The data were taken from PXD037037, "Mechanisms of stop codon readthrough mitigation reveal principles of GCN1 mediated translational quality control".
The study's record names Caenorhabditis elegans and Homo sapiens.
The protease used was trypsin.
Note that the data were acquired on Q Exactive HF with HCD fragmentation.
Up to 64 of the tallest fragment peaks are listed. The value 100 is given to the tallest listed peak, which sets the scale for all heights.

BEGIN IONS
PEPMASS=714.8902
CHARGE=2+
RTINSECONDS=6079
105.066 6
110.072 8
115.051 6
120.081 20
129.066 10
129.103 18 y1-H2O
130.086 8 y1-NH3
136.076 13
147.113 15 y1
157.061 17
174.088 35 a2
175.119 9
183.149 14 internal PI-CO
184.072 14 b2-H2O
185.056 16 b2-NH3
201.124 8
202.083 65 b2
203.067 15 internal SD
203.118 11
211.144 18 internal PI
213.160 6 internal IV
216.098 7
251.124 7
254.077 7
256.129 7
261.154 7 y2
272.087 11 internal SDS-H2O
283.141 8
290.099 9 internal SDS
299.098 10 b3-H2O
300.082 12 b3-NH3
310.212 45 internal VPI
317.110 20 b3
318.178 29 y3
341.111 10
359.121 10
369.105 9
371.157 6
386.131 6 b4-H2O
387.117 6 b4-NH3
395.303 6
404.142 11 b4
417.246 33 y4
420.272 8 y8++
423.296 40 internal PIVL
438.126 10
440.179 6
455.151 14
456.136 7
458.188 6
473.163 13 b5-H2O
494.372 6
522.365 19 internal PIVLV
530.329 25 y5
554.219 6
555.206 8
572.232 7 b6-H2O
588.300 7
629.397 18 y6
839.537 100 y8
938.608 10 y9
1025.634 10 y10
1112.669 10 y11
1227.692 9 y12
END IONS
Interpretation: NSDSSVPIVLVGNK, near certain
Mods: none; Precursor mass error: +2.7 ppm; Share of listed intensity explained: 73%; Cleavages seen: 11 of 13; Organism: Caenorhabditis elegans; Precursor neutral mass: 1427.766 Da; Order not shown by the fragments: N1-S2, P7-I8